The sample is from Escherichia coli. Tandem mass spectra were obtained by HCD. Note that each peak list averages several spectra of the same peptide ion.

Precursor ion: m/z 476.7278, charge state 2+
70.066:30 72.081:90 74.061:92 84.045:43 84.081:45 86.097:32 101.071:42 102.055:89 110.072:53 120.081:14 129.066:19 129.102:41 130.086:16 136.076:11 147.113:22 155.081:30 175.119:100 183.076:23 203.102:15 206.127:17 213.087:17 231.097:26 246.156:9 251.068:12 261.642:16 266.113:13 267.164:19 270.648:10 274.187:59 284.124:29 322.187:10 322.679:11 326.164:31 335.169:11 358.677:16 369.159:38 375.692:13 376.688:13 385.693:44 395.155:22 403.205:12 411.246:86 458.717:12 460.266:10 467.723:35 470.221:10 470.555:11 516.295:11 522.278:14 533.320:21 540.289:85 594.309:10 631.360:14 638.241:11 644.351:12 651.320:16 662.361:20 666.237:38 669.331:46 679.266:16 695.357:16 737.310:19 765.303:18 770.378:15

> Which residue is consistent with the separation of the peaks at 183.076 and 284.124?
Taking the difference yields 101.048, in agreement with threonine (T), residue mass 101.048.

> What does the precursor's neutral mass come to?
Take the m/z, subtract 1.00728, multiply what remains by 2, and you get 951.441 Da.

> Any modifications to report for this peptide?
Yes, namely cyclisation to pyroglutamate on Q1.

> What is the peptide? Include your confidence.
Q(-17.03)ATEEHVR
Assignment confidence: 0.99

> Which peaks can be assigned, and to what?
175.119 y1, 74.061 T immonium, 72.081 V immonium, 102.055 E immonium, 411.246 y3, 540.289 y4, 274.187 y2, 110.072 H immonium, 669.331 y5, 385.693 y6 2+, 84.045 a1, 467.723 parent-H2O 2+, 326.164 y5-H2O 2+, 155.081 a2, 284.124 b3, 231.097 int. TE, 183.076 b2, 395.155 b4-H2O, 213.087 int. TE-H2O, 651.320 y5-H2O, 679.266 b6, 261.642 y4-H2O 2+, 770.378 y6, 203.102 int. TE-CO, 522.278 y4-H2O, 376.688 y6-H2O 2+, 266.113 b3-H2O, 335.169 y5 2+, 270.648 y4 2+